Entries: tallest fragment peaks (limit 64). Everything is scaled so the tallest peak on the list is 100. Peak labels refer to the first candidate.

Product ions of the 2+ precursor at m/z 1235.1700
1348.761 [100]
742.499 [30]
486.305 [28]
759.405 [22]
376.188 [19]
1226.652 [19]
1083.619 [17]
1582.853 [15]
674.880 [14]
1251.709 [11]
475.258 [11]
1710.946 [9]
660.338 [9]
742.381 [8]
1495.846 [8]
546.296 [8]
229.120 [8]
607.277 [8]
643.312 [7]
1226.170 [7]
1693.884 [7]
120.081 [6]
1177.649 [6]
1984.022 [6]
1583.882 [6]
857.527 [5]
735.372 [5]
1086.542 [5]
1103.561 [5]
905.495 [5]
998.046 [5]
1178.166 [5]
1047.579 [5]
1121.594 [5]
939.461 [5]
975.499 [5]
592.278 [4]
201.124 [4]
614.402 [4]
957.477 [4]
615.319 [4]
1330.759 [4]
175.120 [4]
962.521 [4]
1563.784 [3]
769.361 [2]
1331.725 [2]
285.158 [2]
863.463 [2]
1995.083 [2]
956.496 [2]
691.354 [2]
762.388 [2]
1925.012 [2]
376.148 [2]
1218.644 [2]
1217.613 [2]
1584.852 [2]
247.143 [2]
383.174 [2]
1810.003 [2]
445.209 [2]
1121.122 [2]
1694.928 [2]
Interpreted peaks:
120.081 → F immonium
175.120 → y1
201.124 → a2
229.120 → b2
247.143 → int FV
285.158 → int VAN
376.188 → b3
475.258 → b4
486.305 → y4
546.296 → b5
607.277 → int PPAPED
614.402 → y5
643.312 → b6-NH3
660.338 → b6
674.880 → y12 2+
742.381 → b7-NH3
742.499 → y6
759.405 → b7
857.527 → y7
905.495 → y16 2+
956.496 → b9-H2O
957.477 → b9-NH3
962.521 → y17 2+
998.046 → y18 2+
1047.579 → y19 2+
1083.619 → y9
1103.561 → b10-H2O
1121.122 → y20 2+
1177.649 → y21 2+
1226.170 → prec-H2O 2+
1226.652 → prec-NH3 2+
1251.709 → y11
1330.759 → y12-H2O
1331.725 → y12-NH3
1348.761 → y12
1495.846 → y13
1582.853 → y14
1693.884 → y15-NH3
1710.946 → y15
1810.003 → y16
1984.022 → b18
1995.083 → y18
Hits:
* DLFVANVQSFPPAPEDKKPLTR	99%
Precursor error: +7.7 ppm
Protein: Beta-arrestin-1 (ARRB1, P49407)
Residues: 78-99
Taxon: Homo sapiens
Neutral mass: 2468.325 Da

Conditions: The biological source of the sample is Homo sapiens. The proteins were cleaved with trypsin. Fragmentation was done with HCD.